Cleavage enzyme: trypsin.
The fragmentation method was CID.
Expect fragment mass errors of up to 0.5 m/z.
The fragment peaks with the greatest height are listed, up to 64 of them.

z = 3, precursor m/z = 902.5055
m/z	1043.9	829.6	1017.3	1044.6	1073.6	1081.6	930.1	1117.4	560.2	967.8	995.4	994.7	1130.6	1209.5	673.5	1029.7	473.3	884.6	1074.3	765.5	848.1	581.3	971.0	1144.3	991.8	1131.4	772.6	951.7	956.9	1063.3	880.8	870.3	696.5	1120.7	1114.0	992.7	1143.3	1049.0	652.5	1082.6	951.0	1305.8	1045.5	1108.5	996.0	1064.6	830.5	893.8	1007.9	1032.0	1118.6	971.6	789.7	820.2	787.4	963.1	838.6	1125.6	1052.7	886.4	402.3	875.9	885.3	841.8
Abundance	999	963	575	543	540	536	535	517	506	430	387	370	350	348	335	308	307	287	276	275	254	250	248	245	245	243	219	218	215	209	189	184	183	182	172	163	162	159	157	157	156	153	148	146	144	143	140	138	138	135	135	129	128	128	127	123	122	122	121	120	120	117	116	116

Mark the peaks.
{"y3": 402.3, "y4": 473.3, "y5": 560.2, "y6": 673.5, "y7": 772.6, "y8": 829.6, "y10": 1029.7, "y20^2": 971.0, "y22^2": 1063.3, "b6": 581.3, "b7": 652.5, "b8": 765.5, "b12": 1120.7, "b14": 1305.8, "b17^2": 789.7, "b21^2": 967.8, "b22^2": 1017.3, "b23^2": 1073.6, "b24^2": 1117.4, "b26^2": 1209.5, "b20-18^2": 930.1, "y8 13C": 830.5}

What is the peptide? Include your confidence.
LGEPAIAIGNALGQGQSVTVGVISALNR
Probability correct: 0.99

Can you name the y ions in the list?
y3, y4, y5, y6, y7, y8, y10, y20 and y22.

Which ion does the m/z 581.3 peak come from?
The peak at m/z 581.3 is the ion b6, which here means the first 6 residues (LGEPAI), charge 1+.

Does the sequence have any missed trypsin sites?
Count: 0.